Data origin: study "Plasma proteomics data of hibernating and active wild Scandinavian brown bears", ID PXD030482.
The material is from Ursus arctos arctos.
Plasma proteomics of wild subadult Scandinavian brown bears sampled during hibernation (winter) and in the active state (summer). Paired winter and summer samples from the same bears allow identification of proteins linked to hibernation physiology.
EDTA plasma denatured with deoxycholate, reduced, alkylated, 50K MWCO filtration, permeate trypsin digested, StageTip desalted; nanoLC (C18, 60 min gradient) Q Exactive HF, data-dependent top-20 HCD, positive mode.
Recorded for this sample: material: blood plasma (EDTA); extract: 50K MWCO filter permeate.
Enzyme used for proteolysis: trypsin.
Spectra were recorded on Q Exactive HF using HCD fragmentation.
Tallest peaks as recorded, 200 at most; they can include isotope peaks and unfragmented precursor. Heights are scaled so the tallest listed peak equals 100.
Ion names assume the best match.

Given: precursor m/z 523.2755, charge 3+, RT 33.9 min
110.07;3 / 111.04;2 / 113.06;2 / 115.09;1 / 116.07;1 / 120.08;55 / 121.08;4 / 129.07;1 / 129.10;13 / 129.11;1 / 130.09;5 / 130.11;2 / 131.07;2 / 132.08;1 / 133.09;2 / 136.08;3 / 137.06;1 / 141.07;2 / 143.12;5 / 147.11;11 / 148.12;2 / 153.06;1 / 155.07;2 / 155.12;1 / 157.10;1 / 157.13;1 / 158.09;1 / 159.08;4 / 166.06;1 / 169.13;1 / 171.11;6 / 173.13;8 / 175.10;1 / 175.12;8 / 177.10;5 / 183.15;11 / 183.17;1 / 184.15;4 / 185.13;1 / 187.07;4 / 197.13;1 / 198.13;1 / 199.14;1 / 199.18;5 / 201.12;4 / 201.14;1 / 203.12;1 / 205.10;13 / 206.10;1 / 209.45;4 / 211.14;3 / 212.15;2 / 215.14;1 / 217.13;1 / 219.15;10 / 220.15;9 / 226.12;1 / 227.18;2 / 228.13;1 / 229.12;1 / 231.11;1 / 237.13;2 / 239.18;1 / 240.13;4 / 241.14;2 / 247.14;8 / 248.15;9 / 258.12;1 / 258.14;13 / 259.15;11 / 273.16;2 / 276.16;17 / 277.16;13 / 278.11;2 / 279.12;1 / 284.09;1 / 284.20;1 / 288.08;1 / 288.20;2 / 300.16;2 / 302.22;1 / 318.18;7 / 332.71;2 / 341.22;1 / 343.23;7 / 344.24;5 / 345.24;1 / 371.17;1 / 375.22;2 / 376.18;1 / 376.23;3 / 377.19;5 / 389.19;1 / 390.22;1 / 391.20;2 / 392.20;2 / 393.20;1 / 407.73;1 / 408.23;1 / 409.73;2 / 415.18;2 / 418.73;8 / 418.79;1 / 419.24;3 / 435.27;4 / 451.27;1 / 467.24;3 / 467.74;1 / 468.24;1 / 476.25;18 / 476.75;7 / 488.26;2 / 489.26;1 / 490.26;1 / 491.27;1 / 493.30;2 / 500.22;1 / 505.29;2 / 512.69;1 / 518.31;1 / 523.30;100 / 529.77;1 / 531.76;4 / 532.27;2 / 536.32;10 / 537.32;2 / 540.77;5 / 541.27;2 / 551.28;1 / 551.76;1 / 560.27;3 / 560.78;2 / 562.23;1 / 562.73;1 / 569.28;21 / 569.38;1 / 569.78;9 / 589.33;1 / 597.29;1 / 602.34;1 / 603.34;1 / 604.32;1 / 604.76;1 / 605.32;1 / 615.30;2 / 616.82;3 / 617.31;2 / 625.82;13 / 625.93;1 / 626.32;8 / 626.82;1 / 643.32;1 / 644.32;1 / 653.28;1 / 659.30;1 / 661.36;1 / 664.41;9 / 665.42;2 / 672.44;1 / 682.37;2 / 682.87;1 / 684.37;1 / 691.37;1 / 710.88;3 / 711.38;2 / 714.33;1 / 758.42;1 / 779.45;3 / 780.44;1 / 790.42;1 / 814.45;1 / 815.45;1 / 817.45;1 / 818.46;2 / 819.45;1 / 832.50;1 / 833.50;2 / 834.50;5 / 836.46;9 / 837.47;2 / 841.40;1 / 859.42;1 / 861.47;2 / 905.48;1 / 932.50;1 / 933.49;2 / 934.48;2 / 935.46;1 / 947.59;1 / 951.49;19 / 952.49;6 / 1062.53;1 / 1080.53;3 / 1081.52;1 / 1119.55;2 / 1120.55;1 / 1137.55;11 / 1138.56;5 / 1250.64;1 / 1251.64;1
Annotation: 175.12 y1 +R, 288.20 y2 +L, 435.27 y3 +F, 536.32 y4 +T, 664.41 y5 +K, 332.71 y5²⁺, 779.45 y6 +D, 390.22 y6²⁺, 836.46 y7 +G, 418.73 y7²⁺, 951.49 y8 +N[Deamidated], 476.25 y8²⁺, 1080.53 y9 +E, 540.77 y9²⁺, 1137.55 y10 +G, 569.28 y10²⁺, 1250.64 y11 +L, 625.82 y11²⁺, 710.88 y13²⁺ +GL, 205.10 b2 +FG, 318.18 b3 +L, 158.09 y1-NH3, 518.31 y4-H2O, 818.46 y7-H2O, 409.73 y7-H2O²⁺, 467.24 y8-H2O²⁺, 1062.53 y9-H2O, 531.76 y9-H2O²⁺, 1119.55 y10-H2O, 560.27 y10-H2O²⁺, 616.82 y11-H2O²⁺, 617.31 y11-NH3²⁺, 177.10 a2, 143.12 internal GL-CO, 159.08 internal GE-CO, 171.11 internal GL, 187.07 internal GE, 199.18 internal LL-CO, 227.18 internal LL, 284.20 internal GLL, 288.08 internal N[Deamidated]GD, 300.16 internal LGE, 341.22 internal GLLG, 415.18 internal LGEN[Deamidated], 120.08 immonium F, 129.11 immonium R, 121.08 immonium F iso1, 206.10 b2 iso1, 419.24 y7²⁺ iso1, 467.74 y8-H2O²⁺ iso1, 468.24 y8-H2O²⁺ iso2, 476.75 y8²⁺ iso1, 532.27 y9-H2O²⁺ iso1, 537.32 y4 iso1, 541.27 y9²⁺ iso1, 560.78 y10-H2O²⁺ iso1, 569.78 y10²⁺ iso1, 626.32 y11²⁺ iso1, 626.82 y11²⁺ iso2, 665.42 y5 iso1, 711.38 y13²⁺ iso1, 780.44 y6 iso1, 837.47 y7 iso1, 952.49 y8 iso1, 1120.55 y10-H2O iso1, 1138.56 y10 iso1, 1251.64 y11 iso1
Peptide matches: {"FGLLGEN[Deamidated]GDKTFLR": "99%"}
Chemical formula: C71H110N18O22
Precursor error: +0.3 ppm
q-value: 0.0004
Precursor neutral mass: 1566.805 Da
Residues the ladder does not order: none